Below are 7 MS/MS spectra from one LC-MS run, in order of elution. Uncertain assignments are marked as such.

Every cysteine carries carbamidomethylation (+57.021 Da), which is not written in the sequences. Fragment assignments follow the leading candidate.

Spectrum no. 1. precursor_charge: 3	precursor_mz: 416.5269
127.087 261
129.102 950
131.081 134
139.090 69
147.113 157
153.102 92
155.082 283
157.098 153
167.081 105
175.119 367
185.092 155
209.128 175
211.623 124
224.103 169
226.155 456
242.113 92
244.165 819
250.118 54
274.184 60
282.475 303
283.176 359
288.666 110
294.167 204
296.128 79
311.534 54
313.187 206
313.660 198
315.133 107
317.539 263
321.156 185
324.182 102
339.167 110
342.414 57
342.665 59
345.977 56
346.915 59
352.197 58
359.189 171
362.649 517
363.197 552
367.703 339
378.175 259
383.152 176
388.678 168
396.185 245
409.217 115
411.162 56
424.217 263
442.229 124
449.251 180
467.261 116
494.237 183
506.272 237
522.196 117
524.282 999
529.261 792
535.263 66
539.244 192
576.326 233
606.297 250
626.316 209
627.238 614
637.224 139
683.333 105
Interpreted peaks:
147.11 y1
244.17 y2
411.16 y3
627.24 y5
362.65 y6 2+
226.16 b2
283.18 b3
467.26 b5
524.28 b6
129.10 y1-H2O
313.19 y3-H3PO4
157.10 y3-H3PO4 2+
442.23 y4-H3PO4
522.20 y4-H2O
529.26 y5-H3PO4
626.32 y6-H3PO4
313.66 y6-H3PO4 2+
683.33 y7-H3PO4
209.13 b2-NH3
449.25 b5-H2O
506.27 b6-H2O
127.09 internal PG-CO
155.08 internal PG
167.08 internal PS-H2O
185.09 internal PS
224.10 internal GPS-H2O
242.11 internal GPS
339.17 internal PGPS
396.19 internal PGPSG
Call: KPGPSGPSES(ph)PK (99%)
Chemical formula: C50H83N14O21P
Monoisotopic mass: 1246.5595 Da
Bond coverage: 8 of 11
Protein: Chromosome alignment-maintaining phosphoprotein 1 (CHAMP1, Q96JM3)
Taxon: Homo sapiens
Neutral mass: 1246.559 Da
Residues whose order the peaks leave open: K1-P2, P4-S5, S8-E9

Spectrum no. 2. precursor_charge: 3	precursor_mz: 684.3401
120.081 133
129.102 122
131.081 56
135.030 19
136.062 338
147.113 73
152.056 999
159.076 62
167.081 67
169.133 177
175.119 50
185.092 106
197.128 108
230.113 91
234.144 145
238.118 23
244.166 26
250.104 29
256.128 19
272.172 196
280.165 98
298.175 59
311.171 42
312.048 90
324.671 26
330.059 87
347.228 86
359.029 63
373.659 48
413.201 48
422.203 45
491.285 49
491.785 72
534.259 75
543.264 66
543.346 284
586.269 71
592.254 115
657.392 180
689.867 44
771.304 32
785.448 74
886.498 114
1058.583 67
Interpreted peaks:
147.11 y1
234.14 y2
347.23 y3
543.35 y5
657.39 y6
785.45 y7
886.50 y8
1058.58 y10
159.08 b2
256.13 b3
129.10 y1-H2O
238.12 b3-H2O
131.08 a2
280.17 internal PVT-H2O
298.18 internal PVT
311.17 internal NPV
Call: ASPVTTS(ph)PTAATTQNPVLSK (70%) or ASPVTT(ph)SPTAATTQNPVLSK (10%) or ASPVT(ph)TSPTAATTQNPVLSK (5%) or ASPVTTSPT(ph)AATTQNPVLSK (5%)
Positional isomers that this scan does not fully resolve.
Protein: Ligand-dependent corepressor (LCOR, Q96JN0)
Taxon: Homo sapiens
Neutral mass: 2049.998 Da

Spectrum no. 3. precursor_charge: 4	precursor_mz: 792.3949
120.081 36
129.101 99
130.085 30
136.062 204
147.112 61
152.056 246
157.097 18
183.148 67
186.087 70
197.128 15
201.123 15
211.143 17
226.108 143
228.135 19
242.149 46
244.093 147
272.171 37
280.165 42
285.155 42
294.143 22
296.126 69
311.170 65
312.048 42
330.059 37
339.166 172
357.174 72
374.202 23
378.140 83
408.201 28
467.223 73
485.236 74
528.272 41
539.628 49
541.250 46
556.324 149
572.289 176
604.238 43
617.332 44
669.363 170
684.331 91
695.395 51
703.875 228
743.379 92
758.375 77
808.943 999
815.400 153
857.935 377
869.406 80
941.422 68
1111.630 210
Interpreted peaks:
147.11 y1
617.33 y5
1111.63 y9
556.32 y9 2+
669.36 y11 2+
857.94 y14 2+
572.29 y14 3+
244.09 b2
357.17 b3
485.24 b4
941.42 b9
129.10 y1-H2O
130.09 y1-NH3
703.88 y12-H3PO4 2+
808.94 y14-H3PO4 2+
339.17 b3-H2O
467.22 b4-H2O
157.10 internal GV
183.15 internal PI-CO
186.09 internal QG
197.13 internal VP
211.14 internal PI
228.14 internal NL
242.15 internal LQ
285.16 internal GVQ
378.14 internal PIS(ph)
604.24 internal PIS(ph)PE
Call: ENLQPQSSGVQGQVPIS(ph)PEPLQRPEMLK (90%)
Chemical formula: C133H221N38O47PS
Monoisotopic mass: 3165.5530 Da
Bond coverage: 9 of 27
Protein: CUE domain-containing protein 2 (CUEDC2, Q9H467)
Taxon: Homo sapiens
Neutral mass: 3165.550 Da
Residues whose order the peaks leave open: E1-N2, P5-G9, V10-V14, P15-S17, P18-E19, P20-R23, P24-L27

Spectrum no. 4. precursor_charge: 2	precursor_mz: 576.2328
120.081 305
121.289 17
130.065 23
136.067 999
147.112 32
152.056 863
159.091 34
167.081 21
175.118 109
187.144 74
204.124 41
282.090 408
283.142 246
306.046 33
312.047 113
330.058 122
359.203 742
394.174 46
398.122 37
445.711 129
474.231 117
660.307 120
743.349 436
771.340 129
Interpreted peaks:
175.12 y1
359.20 y3
474.23 y4
660.31 y5
743.35 y6-H3PO4
445.71 y7-H3PO4 2+
394.17 b3-H3PO4
283.14 a2
120.08 Imm-F
159.09 Imm-W
Call: YFT(ph)WDPSR (95%)
Chemical formula: C51H67N12O17P
Monoisotopic mass: 1150.4485 Da
Bond coverage: 4 of 7
Protein: Neutral alpha-glucosidase AB (GANAB, Q14697)
Taxon: Homo sapiens
Neutral mass: 1150.451 Da
Residues whose order the peaks leave open: Y1-T3, P6-S7

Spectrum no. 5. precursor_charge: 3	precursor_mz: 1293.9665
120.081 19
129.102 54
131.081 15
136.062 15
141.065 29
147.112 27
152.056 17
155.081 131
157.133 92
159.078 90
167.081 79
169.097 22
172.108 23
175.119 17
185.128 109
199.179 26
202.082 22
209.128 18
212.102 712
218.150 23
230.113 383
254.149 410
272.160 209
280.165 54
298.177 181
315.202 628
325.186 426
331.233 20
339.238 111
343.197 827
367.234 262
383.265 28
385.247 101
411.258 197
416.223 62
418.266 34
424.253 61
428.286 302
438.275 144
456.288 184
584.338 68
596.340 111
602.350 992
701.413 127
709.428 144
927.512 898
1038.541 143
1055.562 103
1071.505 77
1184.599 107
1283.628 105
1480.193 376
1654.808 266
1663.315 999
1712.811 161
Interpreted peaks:
147.11 y1
218.15 y2
331.23 y3
418.27 y4
602.35 y6
701.41 y7
927.51 y9
1055.56 y10
1712.81 y31 2+
159.08 b2
230.11 b3
343.20 b4
709.43 b8
129.10 y1-H2O
584.34 y6-H2O
1038.54 y10-NH3
141.07 b2-H2O
212.10 b3-H2O
325.19 b4-H2O
438.28 b5-H2O
131.08 a2
315.20 a4
155.08 internal PG
157.13 internal AI-CO
185.13 internal AI
202.08 internal SN
254.15 internal PGV
272.16 internal SAI
367.23 internal LPGV
385.25 internal SAIL
424.25 internal PGVLG
120.08 Imm-F
Call: ASAILPGVLGSETLSNEVFQES(ph)EEEKQPEVPSSLAK (35%) or ASAILPGVLGSETLS(ph)NEVFQESEEEKQPEVPSSLAK (20%) or ASAILPGVLGS(ph)ETLSNEVFQESEEEKQPEVPSSLAK (20%) or ASAILPGVLGSET(ph)LSNEVFQESEEEKQPEVPSSLAK (10%)
Positional isomers that this scan does not fully resolve.
Protein: Protein Niban 1 (NIBAN1, Q9BZQ8)
Taxon: Homo sapiens
Neutral mass: 3878.878 Da

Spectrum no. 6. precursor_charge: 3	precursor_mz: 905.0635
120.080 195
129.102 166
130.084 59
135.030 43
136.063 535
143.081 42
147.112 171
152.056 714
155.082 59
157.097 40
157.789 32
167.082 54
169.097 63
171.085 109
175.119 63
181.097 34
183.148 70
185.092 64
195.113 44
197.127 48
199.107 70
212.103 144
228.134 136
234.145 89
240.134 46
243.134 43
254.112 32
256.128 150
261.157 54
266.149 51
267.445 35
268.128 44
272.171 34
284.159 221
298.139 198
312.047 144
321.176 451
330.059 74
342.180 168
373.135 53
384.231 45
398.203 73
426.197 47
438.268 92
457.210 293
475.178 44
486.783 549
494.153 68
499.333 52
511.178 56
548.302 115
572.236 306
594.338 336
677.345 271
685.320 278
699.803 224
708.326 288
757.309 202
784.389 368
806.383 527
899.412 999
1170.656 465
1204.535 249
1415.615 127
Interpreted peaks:
147.11 y1
234.15 y2
321.18 y3
548.30 y5
677.35 y6
806.38 y7
757.31 y13 2+
129.10 y1-H2O
130.08 y1-NH3
1204.54 y11-H3PO4
1415.62 y13-H3PO4
284.16 b3-H2O
342.18 internal PPF
373.14 internal EEN
426.20 internal VDPN
457.21 internal PPFD
475.18 internal PFDD
572.24 internal PPFDD
685.32 internal PPFDDI
120.08 Imm-F
Call: STLPPFDDIVDPNDS(ph)DVEENISSK (90%)
Chemical formula: C112H174N27O49P
Monoisotopic mass: 2712.1691 Da
Bond coverage: 7 of 23
Protein: Protein AF-9 (MLLT3, P42568)
Taxon: Homo sapiens
Neutral mass: 2712.169 Da
Residues whose order the peaks leave open: S1-D11, P12-V17, N20-I21

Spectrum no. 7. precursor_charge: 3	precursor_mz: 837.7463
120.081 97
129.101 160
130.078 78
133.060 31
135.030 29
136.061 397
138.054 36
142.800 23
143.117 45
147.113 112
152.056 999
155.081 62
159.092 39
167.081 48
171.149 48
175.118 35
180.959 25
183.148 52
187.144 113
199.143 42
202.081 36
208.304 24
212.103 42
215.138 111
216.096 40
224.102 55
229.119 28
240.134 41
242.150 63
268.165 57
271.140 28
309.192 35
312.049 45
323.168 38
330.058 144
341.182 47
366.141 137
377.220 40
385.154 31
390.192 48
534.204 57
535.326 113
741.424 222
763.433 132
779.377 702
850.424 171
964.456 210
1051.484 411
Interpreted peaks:
147.11 y1
377.22 y3
779.38 y7
390.19 y7 2+
964.46 y9
1051.48 y10
199.14 b2
366.14 b3
129.10 y1-H2O
268.17 b3-H3PO4
535.33 b6-H3PO4
763.43 b8-H3PO4
171.15 a2
534.20 internal PSSMM
Call: VVS(ph)PGIDLSGLTLQSNAPSSMMVK (90%)
Chemical formula: C104H180N27O38PS2
Monoisotopic mass: 2510.2162 Da
Bond coverage: 7 of 23
Protein: Mothers against decapentaplegic homolog 4 (SMAD4, Q13485)
Taxon: Homo sapiens
Neutral mass: 2510.217 Da
Residues whose order the peaks leave open: P4-Q14, N16-A17, P18-M21, M22-V23

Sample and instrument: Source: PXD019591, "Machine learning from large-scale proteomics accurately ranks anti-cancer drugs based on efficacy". Organism(s): Homo sapiens. Sample details: material: cancer cell line. The digestion used trypsin. Instrument for these spectra: Q Exactive Plus.